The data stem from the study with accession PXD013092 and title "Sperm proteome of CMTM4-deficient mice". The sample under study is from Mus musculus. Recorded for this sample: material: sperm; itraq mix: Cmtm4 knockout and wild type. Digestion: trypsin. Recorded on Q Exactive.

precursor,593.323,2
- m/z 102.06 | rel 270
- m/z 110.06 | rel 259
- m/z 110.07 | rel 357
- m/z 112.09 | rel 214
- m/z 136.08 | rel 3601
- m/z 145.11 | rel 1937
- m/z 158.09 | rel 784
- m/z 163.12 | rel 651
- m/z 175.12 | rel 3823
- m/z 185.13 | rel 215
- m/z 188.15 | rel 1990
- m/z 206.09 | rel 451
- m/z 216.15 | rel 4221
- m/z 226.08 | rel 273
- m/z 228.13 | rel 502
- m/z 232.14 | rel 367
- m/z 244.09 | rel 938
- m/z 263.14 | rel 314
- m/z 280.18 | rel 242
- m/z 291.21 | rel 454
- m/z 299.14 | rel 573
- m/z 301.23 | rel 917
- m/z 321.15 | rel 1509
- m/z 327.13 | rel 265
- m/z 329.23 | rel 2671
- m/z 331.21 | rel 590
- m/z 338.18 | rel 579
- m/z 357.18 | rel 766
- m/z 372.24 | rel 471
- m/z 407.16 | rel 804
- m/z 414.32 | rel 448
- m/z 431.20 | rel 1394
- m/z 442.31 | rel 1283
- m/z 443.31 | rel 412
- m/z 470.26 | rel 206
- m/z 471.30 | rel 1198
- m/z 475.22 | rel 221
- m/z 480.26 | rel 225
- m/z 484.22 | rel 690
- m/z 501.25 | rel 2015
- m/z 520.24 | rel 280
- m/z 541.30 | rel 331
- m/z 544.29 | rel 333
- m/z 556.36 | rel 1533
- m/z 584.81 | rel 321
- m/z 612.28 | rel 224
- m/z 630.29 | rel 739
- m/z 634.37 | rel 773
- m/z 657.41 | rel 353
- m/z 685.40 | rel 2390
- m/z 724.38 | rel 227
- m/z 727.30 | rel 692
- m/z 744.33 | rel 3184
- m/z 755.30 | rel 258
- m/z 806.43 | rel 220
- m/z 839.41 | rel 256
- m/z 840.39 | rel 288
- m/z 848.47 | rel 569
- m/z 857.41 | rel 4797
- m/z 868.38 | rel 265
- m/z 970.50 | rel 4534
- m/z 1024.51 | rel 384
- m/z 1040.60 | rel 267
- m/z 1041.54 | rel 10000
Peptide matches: {"[iTRAQ4plex]-AILNEYYR": "very high"}
Molecular formula: C52[13C]3H84N13[15N]O15
Bonds covered: 7 of 7
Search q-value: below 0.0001
From protein: Cilia- and flagella-associated protein 70 (Cfap70, D3YVL2)
Position in protein: 523-530
Protein's organism: Mus musculus
Order not fixed by the main ion series: none
Fragment annotation:
102.06 immonium E
112.09 immonium R-NH3
136.08 immonium Y
145.11 whole tag
158.09 y1-NH3
175.12 y1
188.15 a1
216.15 b1
226.08 int(NE-H2O)
228.13 int(LN)
244.09 int(NE)
299.14 int(YY-CO)
301.23 a2
321.15 y2-NH3
327.13 int(YY)
329.23 b2
338.18 y2
357.18 int(LNE)
407.16 int(NEY)
414.32 a3
442.31 b3
470.26 int(ILNE)
484.22 y3-NH3
501.25 y3
520.24 int(LNEY)
556.36 b4
584.81 precursor-NH3^2+
612.28 y4-H2O
630.29 y4
657.41 a5
685.40 b5
727.30 y5-NH3
744.33 y5
839.41 y6-H2O
840.39 y6-NH3
848.47 b6
857.41 y6
970.50 y7